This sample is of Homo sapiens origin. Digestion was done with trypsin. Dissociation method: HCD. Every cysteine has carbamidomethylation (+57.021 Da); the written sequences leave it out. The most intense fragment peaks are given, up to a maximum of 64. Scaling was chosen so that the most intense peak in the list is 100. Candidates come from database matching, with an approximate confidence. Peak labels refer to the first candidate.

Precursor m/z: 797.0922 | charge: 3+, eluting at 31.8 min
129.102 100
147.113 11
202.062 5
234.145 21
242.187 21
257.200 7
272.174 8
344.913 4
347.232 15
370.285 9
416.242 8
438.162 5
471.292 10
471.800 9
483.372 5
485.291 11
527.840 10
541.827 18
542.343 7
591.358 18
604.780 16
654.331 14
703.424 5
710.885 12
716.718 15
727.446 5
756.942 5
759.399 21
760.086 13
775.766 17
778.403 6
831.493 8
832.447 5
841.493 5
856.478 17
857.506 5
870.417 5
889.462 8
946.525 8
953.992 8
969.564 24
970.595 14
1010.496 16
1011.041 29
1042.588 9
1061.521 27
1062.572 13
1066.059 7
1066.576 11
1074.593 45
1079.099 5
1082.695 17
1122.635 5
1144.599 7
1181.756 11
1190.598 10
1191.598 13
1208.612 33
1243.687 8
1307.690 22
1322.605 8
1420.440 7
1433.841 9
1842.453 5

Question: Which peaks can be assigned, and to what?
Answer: 147.113 y1 +K | 234.145 y2 +S | 347.232 y3 +L | 416.242 y7(2+) | 1061.521 y9 +DD | 604.780 y10(2+) +M[Oxidation] | 1010.496 y17(2+) | 759.399 y19(3+) +KK | 242.187 b2 +IK | 370.285 b3 +K | 483.372 b4 +L | 727.446 b6 +ED | 856.478 b7 +E | 969.564 b8 +I | 485.291 b8(2+) | 541.827 b9(2+) +L | 591.358 b10(2+) +V | 129.102 y1-H2O | 775.766 precursor-CH4SO(3+)

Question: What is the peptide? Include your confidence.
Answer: IKKLEDEILVM[Oxidation]DDQNNKLSK
Assignment confidence: 99%
Lower-ranked matches: none close